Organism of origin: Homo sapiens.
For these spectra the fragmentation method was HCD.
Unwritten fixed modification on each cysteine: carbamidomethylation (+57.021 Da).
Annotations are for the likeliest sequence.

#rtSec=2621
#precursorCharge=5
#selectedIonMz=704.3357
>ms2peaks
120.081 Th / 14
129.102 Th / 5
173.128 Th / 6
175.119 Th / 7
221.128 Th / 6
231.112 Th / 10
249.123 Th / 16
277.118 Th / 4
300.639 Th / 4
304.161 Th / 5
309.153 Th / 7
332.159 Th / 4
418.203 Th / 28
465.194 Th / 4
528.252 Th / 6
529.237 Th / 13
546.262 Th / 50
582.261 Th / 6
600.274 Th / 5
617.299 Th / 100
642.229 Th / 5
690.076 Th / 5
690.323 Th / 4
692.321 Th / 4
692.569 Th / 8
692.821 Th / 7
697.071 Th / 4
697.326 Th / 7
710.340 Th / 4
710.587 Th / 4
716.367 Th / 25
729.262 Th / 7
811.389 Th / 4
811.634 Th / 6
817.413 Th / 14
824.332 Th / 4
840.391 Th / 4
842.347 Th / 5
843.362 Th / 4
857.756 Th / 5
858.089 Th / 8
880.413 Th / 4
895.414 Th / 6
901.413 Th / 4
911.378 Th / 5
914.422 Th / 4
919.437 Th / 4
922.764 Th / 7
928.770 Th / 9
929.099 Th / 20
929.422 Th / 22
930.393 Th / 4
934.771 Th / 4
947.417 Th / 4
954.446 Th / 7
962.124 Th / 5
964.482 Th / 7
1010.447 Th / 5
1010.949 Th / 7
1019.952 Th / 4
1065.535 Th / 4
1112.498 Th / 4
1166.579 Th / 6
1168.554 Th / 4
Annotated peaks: 617.299 -> y5, 546.262 -> y4, 418.203 -> y3, 716.367 -> y6, 249.123 -> a2, 817.413 -> y7, 120.081 -> imm F, 529.237 -> y4-NH3, 858.089 -> y22 3+ 13C, 309.153 -> y5 2+, 175.119 -> y1, 964.482 -> y8, 1010.949 -> b18-H2O 2+ 13C, 729.262 -> b6-H2O, 1166.579 -> y10, 528.252 -> y4-H2O, 600.274 -> y5-NH3, 842.347 -> b7-H2O, 1010.447 -> b18-H2O 2+, 642.229 -> b5-H2O, 857.756 -> y22 3+, 304.161 -> y2, 1065.535 -> y9, 1112.498 -> b19 2+, 919.437 -> y16-NH3 2+, 934.771 -> b24 3+, 465.194 -> b8-H2O 2+, 332.159 -> int. SPF, 277.118 -> b2, 300.639 -> y5-NH3 2+
Peptide candidates:
1. EFMDHSISPFMRKGMAGDWKTTFTVAQNER | high
Modifications: none; Formula: C154H233N43O46S3; Precursor mass error: +1.3 ppm; Bonds covered: 13 of 29; Residues whose order the peaks leave open: E1-F2, M3-S8, P9-W19